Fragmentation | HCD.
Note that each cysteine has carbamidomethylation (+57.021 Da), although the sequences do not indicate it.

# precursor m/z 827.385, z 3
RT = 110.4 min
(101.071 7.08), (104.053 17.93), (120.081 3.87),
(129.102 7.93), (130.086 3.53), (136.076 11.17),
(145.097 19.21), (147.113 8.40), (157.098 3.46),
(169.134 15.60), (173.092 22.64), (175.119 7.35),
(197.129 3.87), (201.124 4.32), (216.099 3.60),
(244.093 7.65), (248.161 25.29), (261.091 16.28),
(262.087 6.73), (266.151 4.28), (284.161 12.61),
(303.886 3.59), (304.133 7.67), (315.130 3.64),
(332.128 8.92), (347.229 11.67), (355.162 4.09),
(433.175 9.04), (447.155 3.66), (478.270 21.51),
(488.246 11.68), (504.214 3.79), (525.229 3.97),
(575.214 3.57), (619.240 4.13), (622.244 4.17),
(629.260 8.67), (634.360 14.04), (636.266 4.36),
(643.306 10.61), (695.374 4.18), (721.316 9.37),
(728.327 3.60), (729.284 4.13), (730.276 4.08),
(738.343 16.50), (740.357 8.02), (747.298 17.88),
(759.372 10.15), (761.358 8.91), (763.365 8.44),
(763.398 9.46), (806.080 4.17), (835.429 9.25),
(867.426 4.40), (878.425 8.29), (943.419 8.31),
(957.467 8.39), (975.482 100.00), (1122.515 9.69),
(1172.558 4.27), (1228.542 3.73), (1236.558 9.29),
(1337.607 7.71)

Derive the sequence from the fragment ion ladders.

The neutral mass of the precursor (m/z 827.385, 3+) is 2479.133 Da.

Starting from water plus a proton (19.018), the y series reads from the C-terminus:
y1 147.113: +128.095 = K
y2 248.161: +101.048 = T
y3 347.229: +99.068 = V
y4 478.270: +131.041 = M
y(n) 634.360: +156.090 = a gap (could be R, or G + V, in either order)
y(n) 763.398: +129.038 = E
y(n) 878.425: +115.027 = D
y(n) 975.482: +97.057 = P
y(n) 1122.515: +147.033 = M(+15.99)
y(n) 1236.558: +114.043 = N
y(n) 1337.607: +101.049 = T
What remains between the final y ion and the whole peptide (MH+)? 1142.53 = a gap of unknown composition

b ions, from the N-terminus, starting at a proton (1.007):
b2 173.092: +172.085 = a gap (could be A + T, in either order)
b3 304.133: +131.041 = M
b4 433.175: +129.042 = E
b5 504.214: +71.039 = A
b6 619.240: +115.026 = D
b7 747.298: +128.058 = Q
b9 943.419: +196.121 = a gap (could be P + V, in either order)

Between the cleavages of b 943.419 and y 1337.607, by the precursor mass: 200.12 = a gap (could be L/I + S, or T + V, in either order)

So far the sequence reads [172.085]MEADQ[196.121][200.12]TNM[+15.9949]PDE[156.090]MVTK, with masses in place of the unread parts.

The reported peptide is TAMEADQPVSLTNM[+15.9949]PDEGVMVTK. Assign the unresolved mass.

172.085 = TA (calculated 172.085)
196.121 = PV (calculated 196.121)
200.12 = SL (calculated 200.116)
156.090 = GV (calculated 156.090)
Its calculated mass is 2479.128 Da, and the precursor gives 2479.133.

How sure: 0.99
Matched peaks: {"147.11": "y1", "248.16": "y2", "347.23": "y3", "478.27": "y4", "634.36": "y6", "763.40": "y7", "878.43": "y8", "975.48": "y9", "488.25": "y9++", "1122.52": "y10", "1236.56": "y11", "1337.61": "y12", "867.43": "y16++", "173.09": "b2", "304.13": "b3", "433.18": "b4", "504.21": "b5", "619.24": "b6", "747.30": "b7", "943.42": "b9", "129.10": "y1-H2O", "130.09": "y1-NH3", "957.47": "y9-H2O", "1172.56": "y11-CH4SO", "835.43": "y16-CH4SO++", "729.28": "b7-H2O", "730.28": "b7-NH3", "145.10": "a2", "157.10": "int GV", "169.13": "int PV-CO", "197.13": "int PV", "201.12": "int SL", "216.10": "int TN", "244.09": "int DQ", "261.09": "int ME", "262.09": "int NM[+15.9949]", "266.15": "int PVS-H2O", "284.16": "int PVS", "315.13": "int ADQ", "332.13": "int AME", "447.16": "int MEAD", "629.26": "int PDEGVM", "101.07": "Q immonium", "104.05": "M immonium"}